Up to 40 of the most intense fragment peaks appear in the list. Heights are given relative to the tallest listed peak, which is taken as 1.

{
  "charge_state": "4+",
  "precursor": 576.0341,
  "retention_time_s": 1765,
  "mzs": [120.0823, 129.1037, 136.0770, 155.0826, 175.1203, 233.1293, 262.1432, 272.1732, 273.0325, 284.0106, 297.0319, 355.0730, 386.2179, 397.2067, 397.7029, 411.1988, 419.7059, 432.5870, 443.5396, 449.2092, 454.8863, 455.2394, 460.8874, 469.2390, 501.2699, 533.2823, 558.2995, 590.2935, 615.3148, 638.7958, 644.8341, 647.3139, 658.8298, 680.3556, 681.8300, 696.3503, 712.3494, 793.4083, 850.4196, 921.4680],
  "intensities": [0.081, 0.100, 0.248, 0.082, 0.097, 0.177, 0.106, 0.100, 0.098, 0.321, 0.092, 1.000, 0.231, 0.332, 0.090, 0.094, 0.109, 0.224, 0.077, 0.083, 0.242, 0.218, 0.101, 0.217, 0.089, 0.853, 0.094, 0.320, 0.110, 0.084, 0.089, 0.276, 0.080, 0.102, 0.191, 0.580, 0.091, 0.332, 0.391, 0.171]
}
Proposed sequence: RRNM[Oxidation]YTVQNNSAGPYFNPR
Certainty: confident, 99%
Modifications: oxidation on M4 | Chemical formula: C98H149N33O30S | Calculated mass: 2300.0869 Da | Precursor error: +8.9 ppm | Protein match: Zinc finger matrin-type protein 3 (ZMAT3, Q9HA38) | Residues: 209-227 | Organism: Homo sapiens | Measured neutral mass: 2300.107 Da | Residues whose order the peaks leave open: R1-T6, Q8-N9
Labelled peaks: 120.0823 [F immonium], 136.0770 [Y immonium], 155.0826 [int(GP)], 175.1203 [y1], 272.1732 [y2], 386.2179 [y3], 397.2067 [y6^2+], 411.1988 [b6-NH3^2+], 419.7059 [b6^2+], 460.8874 [b11^3+], 469.2390 [b7^2+], 533.2823 [y4], 590.2935 [b9^2+], 638.7958 [b10-NH3^2+], 647.3139 [b10^2+], 681.8300 [b11-H2O^2+], 696.3503 [y5], 793.4083 [y6], 850.4196 [y7], 921.4680 [y8]

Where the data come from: The biological material was derived from Homo sapiens. Fragmentation method: HCD.